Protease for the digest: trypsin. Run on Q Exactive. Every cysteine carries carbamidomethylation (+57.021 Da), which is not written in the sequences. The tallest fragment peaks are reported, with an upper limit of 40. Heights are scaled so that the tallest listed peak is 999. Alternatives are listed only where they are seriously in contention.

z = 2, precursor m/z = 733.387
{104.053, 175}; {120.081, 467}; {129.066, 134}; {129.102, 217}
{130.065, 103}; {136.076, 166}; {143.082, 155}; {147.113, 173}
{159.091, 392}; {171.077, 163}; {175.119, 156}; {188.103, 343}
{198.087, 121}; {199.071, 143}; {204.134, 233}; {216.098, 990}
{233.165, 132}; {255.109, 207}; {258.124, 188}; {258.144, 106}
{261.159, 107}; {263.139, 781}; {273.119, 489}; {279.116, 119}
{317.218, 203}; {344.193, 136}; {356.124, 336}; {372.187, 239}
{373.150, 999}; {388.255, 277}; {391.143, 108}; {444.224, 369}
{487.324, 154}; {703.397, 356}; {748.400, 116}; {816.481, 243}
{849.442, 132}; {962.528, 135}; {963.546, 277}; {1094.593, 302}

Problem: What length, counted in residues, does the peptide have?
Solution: Its length is 14 residues.

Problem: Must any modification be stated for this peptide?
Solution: None.

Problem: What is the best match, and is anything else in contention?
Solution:
* NTGVMFLSEVALGK (firm, 99%)

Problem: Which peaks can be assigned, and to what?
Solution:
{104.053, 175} immonium M; {120.081, 467} immonium F; {129.066, 134} n/a; {129.102, 217} y1-18
{130.065, 103} n/a; {136.076, 166} n/a; {143.082, 155} n/a; {147.113, 173} y1
{159.091, 392} n/a; {171.077, 163} n/a; {175.119, 156} n/a; {188.103, 343} a2
{198.087, 121} b2-18; {199.071, 143} b2-17; {204.134, 233} y2; {216.098, 990} b2
{233.165, 132} internal-FL-28; {255.109, 207} b3-18; {258.124, 188} n/a; {258.144, 106} internal-TGV
{261.159, 107} internal-FL; {263.139, 781} n/a; {273.119, 489} b3; {279.116, 119} internal-MF
{317.218, 203} y3; {344.193, 136} a4; {356.124, 336} n/a; {372.187, 239} b4
{373.150, 999} n/a; {388.255, 277} y4; {391.143, 108} n/a; {444.224, 369} n/a
{487.324, 154} y5; {703.397, 356} y7; {748.400, 116} n/a; {816.481, 243} y8
{849.442, 132} n/a; {962.528, 135} n/a; {963.546, 277} y9; {1094.593, 302} y10

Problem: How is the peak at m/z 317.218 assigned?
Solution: m/z 317.218: y3, the last 3 residues (LGK), charge 1+.

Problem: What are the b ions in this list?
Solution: b2, b3 and b4.

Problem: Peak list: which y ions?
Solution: y1, y2, y3, y4, y5, y7, y8, y9 and y10.

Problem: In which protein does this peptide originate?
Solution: Poly [ADP-ribose] polymerase (A0A8C4HLW6), residues 407 to 420 (other genes whose proteins hold it: 1).